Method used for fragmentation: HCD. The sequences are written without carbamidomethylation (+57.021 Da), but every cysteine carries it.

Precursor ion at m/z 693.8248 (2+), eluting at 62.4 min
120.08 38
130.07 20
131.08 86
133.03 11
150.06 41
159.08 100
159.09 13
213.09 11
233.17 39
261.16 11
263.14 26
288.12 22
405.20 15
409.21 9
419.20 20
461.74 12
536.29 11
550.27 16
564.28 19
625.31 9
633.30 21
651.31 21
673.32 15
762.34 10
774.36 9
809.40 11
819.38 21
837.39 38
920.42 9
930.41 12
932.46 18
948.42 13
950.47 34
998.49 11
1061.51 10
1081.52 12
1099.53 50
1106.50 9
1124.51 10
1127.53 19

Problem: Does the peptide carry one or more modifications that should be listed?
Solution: No, there is none to report.

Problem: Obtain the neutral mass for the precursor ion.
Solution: A neutral mass of 1385.635 Da follows from (m/z − 1.00728) × 2.

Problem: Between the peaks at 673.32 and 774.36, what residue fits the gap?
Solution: Gap 101.04: threonine (T), residue mass 101.05.

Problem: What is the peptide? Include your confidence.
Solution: SAEPDLTHSWLM
Conf.: confident, 99%
Not ruled out: none in contention

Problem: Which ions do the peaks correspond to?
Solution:
131.08: a2
150.06: y1
159.08: b2
159.09: Imm-W
213.09: internal PD
263.14: y2
288.12: b3
550.27: y9^2
564.28: internal PDLTH
651.31: internal PDLTHS
673.32: y5
774.36: y6
920.42: b9-H2O
1081.52: y9-H2O
1099.53: y9
1106.50: b10-H2O
1124.51: b10

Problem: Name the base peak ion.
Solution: The m/z 159.08 peak is b2, meaning the first 2 residues (SA), charge 1+.